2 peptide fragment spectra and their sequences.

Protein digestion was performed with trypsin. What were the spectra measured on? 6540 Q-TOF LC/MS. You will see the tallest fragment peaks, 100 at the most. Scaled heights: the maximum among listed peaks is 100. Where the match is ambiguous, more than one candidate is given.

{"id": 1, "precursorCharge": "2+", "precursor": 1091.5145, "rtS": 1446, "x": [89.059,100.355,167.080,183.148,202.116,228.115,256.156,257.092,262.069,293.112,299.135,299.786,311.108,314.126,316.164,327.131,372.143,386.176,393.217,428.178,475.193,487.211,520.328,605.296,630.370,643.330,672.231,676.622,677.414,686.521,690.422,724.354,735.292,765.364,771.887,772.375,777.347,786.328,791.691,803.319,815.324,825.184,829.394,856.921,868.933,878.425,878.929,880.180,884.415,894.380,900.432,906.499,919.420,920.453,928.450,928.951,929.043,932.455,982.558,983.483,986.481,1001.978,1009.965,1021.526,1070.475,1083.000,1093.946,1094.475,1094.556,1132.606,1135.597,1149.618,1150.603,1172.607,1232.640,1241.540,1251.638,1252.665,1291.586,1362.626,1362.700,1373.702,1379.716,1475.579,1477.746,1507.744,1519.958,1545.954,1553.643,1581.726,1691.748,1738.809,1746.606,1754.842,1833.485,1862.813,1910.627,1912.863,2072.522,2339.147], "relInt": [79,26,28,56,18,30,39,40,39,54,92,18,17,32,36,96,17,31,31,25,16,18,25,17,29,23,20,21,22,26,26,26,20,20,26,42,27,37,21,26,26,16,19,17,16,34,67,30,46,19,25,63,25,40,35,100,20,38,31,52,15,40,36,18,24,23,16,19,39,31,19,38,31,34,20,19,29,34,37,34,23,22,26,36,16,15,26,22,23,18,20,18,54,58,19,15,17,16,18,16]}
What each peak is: a2 299.135, b2 327.131, y3 393.217, b3 428.178, y6 690.422, y13(2+) 771.887, b6 803.319, y14(2+) 829.394, y8 906.499, y16(2+) 928.450, y9 1021.526, p-17(2+) 1083.000, y10 1149.618, y12 1379.716, b12-17 1475.579, y15 1754.842
Matches: {"YYTPDYETKDTDILAAFR": 0.99}
Modified residues: none | Molecular formula: C100H144N22O33 | Monoisotopic mass: 2181.0266 Da | Mass error: -5.6 ppm | Source protein: Ribulose bisphosphate carboxylase large chain (rbcL, A0A6H0EIT5) | Position in protein: 24-41

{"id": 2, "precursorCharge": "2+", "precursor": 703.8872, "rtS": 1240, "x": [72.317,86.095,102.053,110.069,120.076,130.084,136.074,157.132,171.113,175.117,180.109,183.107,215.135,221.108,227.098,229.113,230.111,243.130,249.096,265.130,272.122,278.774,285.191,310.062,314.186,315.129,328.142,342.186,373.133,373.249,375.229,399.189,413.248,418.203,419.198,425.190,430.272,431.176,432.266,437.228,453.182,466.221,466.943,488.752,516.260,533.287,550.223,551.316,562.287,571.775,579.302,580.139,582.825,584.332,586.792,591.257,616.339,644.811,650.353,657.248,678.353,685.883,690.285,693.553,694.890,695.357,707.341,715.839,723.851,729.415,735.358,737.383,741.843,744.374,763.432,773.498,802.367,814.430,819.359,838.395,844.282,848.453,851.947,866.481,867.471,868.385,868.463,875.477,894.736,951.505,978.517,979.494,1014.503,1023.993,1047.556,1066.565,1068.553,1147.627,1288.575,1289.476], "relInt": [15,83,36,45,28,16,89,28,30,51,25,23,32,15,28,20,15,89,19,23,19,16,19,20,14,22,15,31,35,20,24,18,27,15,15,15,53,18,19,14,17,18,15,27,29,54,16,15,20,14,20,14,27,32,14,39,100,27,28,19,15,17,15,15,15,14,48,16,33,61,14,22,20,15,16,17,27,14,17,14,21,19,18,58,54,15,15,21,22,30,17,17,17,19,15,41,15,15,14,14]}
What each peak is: Imm-L/I 86.095, Imm-E 102.053, Imm-H 110.069, y1 175.117, a2 215.135, b2 243.130, y3 373.249, b4 413.248, y4 430.272, y10(2+) 533.287, y11(2+) 582.825, y6 616.339, a6 650.353, b6 678.353, p-18(2+) 694.890, p-17(2+) 695.357, y7 729.415, b8 848.453, y8 866.481, y10-18 1047.556, y11-17 1147.627
Matches: {"LEVAQHLGEGVVR": 0.99}
Modified residues: none | Molecular formula: C61H103N19O19 | Monoisotopic mass: 1405.7678 Da | Mass error: -5.6 ppm